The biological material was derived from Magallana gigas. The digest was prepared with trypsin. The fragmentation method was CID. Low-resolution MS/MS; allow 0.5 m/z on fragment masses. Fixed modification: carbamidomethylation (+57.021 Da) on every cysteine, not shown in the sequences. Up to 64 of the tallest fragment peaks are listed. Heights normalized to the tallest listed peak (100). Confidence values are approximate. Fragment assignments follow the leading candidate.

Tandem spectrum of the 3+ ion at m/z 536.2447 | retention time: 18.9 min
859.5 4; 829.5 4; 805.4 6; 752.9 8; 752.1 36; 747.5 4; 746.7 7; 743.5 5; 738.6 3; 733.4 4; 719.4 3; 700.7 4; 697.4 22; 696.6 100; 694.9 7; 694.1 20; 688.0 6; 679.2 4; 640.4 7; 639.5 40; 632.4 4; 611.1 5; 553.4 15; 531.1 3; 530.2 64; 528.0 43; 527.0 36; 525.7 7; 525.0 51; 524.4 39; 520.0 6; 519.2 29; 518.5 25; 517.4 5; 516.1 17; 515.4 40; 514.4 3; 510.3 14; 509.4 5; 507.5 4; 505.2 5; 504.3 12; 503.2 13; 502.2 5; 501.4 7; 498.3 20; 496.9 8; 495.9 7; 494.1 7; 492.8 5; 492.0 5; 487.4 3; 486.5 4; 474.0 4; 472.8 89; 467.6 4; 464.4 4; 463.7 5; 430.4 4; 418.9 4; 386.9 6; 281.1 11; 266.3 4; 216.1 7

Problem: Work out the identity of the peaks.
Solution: 216.1 b2; 496.9 y8++; 498.3 y13+++; 553.4 y9++; 639.5 y11++; 696.6 y12++; 733.4 y6

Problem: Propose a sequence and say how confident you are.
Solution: {"NTNGDLCVSDNNKR": "secure"}

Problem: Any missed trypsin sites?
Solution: Cleavage was missed after K13, for a total of 1.

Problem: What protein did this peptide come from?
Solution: Uncharacterized protein (A0A8W8IM52), residues 371 to 384; it is shared, with other genes numbering 4.